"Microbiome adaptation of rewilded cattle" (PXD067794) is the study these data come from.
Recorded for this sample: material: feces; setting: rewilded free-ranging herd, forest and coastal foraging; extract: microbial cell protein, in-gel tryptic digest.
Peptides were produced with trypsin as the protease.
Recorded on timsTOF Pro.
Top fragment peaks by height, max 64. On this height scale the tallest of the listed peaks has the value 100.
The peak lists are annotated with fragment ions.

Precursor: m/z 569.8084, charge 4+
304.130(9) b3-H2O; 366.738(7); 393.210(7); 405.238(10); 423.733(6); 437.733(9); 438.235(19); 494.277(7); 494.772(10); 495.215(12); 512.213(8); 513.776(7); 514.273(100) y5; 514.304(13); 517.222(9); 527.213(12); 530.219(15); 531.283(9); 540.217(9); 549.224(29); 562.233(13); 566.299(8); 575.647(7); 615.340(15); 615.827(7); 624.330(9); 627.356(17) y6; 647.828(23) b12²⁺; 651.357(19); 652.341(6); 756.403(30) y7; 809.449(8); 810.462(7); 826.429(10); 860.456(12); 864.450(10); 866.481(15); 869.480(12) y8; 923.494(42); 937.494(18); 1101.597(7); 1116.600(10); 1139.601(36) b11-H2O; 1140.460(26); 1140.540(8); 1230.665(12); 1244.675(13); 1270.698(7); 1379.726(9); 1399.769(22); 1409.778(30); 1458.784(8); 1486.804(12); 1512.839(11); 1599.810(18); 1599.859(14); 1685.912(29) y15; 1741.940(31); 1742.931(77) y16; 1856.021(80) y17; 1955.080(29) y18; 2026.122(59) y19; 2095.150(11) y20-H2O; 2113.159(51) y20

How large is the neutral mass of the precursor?
Take the m/z, subtract 1.00728, multiply what remains by 4, and you get 2275.204 Da.

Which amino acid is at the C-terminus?
Arginine, symbol R.

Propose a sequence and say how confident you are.
YSAVLGPERPSHLLELPGGQR (confidence 99%)

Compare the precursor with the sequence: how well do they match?
The calculated m/z comes out at 569.8091, for an error of -1.2 ppm.

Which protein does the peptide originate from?
Protein-arginine deiminase type-4 (PADI4, E1BCN3), residues 305 to 325.

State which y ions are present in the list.
y5, y6, y7, y8, y15, y16, y17, y18, y19 and y20.